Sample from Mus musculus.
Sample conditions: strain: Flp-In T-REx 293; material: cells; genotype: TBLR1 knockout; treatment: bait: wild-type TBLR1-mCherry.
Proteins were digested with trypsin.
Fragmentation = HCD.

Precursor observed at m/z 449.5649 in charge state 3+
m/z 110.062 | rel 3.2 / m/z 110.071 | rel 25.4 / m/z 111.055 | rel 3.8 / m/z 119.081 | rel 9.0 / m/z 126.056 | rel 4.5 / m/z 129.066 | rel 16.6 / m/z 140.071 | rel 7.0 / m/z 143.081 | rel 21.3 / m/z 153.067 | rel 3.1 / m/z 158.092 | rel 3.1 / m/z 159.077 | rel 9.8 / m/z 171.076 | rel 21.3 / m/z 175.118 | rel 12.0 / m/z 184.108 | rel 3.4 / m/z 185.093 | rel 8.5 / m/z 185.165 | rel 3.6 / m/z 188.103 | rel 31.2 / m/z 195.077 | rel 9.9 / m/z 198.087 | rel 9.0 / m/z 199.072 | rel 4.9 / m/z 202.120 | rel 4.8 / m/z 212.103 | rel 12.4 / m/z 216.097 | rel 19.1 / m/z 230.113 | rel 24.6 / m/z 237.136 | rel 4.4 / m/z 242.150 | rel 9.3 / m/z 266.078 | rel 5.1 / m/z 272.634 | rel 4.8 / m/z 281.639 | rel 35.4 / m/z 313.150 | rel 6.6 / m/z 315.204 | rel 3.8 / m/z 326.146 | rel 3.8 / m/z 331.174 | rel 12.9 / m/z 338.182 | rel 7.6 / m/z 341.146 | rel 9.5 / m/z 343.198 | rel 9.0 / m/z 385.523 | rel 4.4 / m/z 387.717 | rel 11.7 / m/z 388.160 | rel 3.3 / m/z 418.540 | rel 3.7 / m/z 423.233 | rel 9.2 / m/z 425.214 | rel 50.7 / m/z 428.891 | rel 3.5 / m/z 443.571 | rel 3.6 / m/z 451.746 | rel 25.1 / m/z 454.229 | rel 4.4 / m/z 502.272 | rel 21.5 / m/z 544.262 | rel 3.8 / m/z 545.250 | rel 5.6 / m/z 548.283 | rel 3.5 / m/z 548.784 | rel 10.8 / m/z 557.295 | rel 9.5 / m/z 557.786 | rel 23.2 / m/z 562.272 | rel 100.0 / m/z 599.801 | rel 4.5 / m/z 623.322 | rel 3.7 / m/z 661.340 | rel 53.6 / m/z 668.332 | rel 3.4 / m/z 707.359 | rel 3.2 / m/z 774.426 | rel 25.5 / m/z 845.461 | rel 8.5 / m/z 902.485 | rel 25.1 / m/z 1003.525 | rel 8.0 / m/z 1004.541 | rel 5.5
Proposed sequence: NTQTGALVHSYR
Match probability: 99%
PTMs: none | Molecular formula: C57H91N19O19 | Error: -0.7 ppm | Bonds covered: 10 of 11 | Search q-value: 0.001 | Protein's organism: Mus musculus | Specificity: one end was not made by the enzyme | Residues whose order the peaks leave open: N1-T2
Matched peaks:
m/z 110.062 | rel 3.2 | id unassigned / m/z 110.071 | rel 25.4 | id imm(H) / m/z 111.055 | rel 3.8 | id unassigned / m/z 119.081 | rel 9.0 | id unassigned / m/z 126.056 | rel 4.5 | id unassigned / m/z 129.066 | rel 16.6 | id int GA / m/z 140.071 | rel 7.0 | id unassigned / m/z 143.081 | rel 21.3 | id unassigned / m/z 153.067 | rel 3.1 | id unassigned / m/z 158.092 | rel 3.1 | id y1-NH3 / m/z 159.077 | rel 9.8 | id int TG / m/z 171.076 | rel 21.3 | id unassigned / m/z 175.118 | rel 12.0 | id y1 / m/z 184.108 | rel 3.4 | id unassigned / m/z 185.093 | rel 8.5 | id unassigned / m/z 185.165 | rel 3.6 | id unassigned / m/z 188.103 | rel 31.2 | id a2 / m/z 195.077 | rel 9.9 | id unassigned / m/z 198.087 | rel 9.0 | id b2-H2O / m/z 199.072 | rel 4.9 | id b2-NH3 / m/z 202.120 | rel 4.8 | id int TQ-CO / m/z 212.103 | rel 12.4 | id int TQ-H2O / m/z 216.097 | rel 19.1 | id b2 / m/z 230.113 | rel 24.6 | id int TQ / m/z 237.136 | rel 4.4 | id int VH / m/z 242.150 | rel 9.3 | id int GAL / m/z 266.078 | rel 5.1 | id unassigned / m/z 272.634 | rel 4.8 | id y4-H2O(2+) / m/z 281.639 | rel 35.4 | id y4(2+) / m/z 313.150 | rel 6.6 | id unassigned / m/z 315.204 | rel 3.8 | id unassigned / m/z 326.146 | rel 3.8 | id b3-H2O / m/z 331.174 | rel 12.9 | id y5(2+) / m/z 338.182 | rel 7.6 | id y2 / m/z 341.146 | rel 9.5 | id unassigned / m/z 343.198 | rel 9.0 | id int TGAL / m/z 385.523 | rel 4.4 | id unassigned / m/z 387.717 | rel 11.7 | id y6(2+) / m/z 388.160 | rel 3.3 | id int HSY / m/z 418.540 | rel 3.7 | id unassigned / m/z 423.233 | rel 9.2 | id y7(2+) / m/z 425.214 | rel 50.7 | id y3 / m/z 428.891 | rel 3.5 | id unassigned / m/z 443.571 | rel 3.6 | id unassigned / m/z 451.746 | rel 25.1 | id y8(2+) / m/z 454.229 | rel 4.4 | id unassigned / m/z 502.272 | rel 21.5 | id y9(2+) / m/z 544.262 | rel 3.8 | id y4-H2O / m/z 545.250 | rel 5.6 | id y4-NH3 / m/z 548.283 | rel 3.5 | id unassigned / m/z 548.784 | rel 10.8 | id unassigned / m/z 557.295 | rel 9.5 | id y10-H2O(2+) / m/z 557.786 | rel 23.2 | id y10-NH3(2+) / m/z 562.272 | rel 100.0 | id y4 / m/z 599.801 | rel 4.5 | id unassigned / m/z 623.322 | rel 3.7 | id unassigned / m/z 661.340 | rel 53.6 | id y5 / m/z 668.332 | rel 3.4 | id b7-H2O / m/z 707.359 | rel 3.2 | id unassigned / m/z 774.426 | rel 25.5 | id y6 / m/z 845.461 | rel 8.5 | id y7 / m/z 902.485 | rel 25.1 | id y8 / m/z 1003.525 | rel 8.0 | id y9 / m/z 1004.541 | rel 5.5 | id unassigned